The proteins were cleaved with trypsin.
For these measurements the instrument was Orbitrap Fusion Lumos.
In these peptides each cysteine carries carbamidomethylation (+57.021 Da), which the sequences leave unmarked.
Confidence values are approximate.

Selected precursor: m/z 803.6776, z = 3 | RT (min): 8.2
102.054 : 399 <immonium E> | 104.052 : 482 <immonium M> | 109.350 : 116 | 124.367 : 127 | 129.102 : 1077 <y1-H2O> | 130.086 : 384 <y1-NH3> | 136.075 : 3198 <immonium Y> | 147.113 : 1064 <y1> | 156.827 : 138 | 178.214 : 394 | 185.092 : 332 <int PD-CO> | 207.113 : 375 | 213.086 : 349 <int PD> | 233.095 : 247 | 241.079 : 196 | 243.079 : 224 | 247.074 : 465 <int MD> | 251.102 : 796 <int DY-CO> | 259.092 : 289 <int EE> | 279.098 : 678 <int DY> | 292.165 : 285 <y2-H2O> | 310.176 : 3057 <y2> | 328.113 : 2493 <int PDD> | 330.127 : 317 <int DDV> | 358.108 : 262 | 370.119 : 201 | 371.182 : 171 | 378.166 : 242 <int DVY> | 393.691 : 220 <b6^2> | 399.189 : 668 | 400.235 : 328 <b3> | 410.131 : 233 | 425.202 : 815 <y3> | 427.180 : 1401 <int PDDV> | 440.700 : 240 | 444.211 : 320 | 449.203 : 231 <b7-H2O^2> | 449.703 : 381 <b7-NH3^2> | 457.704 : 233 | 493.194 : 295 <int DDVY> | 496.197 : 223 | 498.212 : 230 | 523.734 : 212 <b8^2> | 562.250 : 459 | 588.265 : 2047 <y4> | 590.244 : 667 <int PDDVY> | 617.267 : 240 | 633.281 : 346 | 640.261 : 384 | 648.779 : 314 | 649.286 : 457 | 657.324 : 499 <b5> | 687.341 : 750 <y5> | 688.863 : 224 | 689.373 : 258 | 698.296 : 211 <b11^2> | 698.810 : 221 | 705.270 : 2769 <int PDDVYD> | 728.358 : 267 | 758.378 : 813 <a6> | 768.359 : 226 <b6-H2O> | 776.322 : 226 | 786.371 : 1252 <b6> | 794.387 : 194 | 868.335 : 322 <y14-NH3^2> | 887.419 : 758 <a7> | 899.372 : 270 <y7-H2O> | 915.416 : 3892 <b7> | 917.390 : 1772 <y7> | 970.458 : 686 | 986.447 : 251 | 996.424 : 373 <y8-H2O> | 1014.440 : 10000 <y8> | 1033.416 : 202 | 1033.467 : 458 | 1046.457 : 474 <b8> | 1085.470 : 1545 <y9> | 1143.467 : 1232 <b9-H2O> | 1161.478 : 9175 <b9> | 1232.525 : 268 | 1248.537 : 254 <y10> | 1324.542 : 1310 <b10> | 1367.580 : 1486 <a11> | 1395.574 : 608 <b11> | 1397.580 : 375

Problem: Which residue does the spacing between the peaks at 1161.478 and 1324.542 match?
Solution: Difference 163.064, in line with tyrosine (Y) (residue mass 163.063).

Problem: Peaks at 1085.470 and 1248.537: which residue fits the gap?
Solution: Subtraction gives 163.067, which matches the residue mass of tyrosine (Y) (163.063).

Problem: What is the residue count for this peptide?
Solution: 19 amino acid residues.

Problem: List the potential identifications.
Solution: KRDQEEEMDYAPDDVYDYK
Assignment confidence: firm, 99%

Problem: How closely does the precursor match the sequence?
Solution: The theoretical m/z is 803.6778, which gives an error of -0.2 ppm.

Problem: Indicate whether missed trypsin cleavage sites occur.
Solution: 2 in total, after K1 and R2.

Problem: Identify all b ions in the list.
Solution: b3, b5, b6, b7, b8, b9, b10 and b11.

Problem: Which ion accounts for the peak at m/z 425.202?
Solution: The annotation at m/z 425.202 is y3, which stands for the last 3 residues (DYK), charge 1+.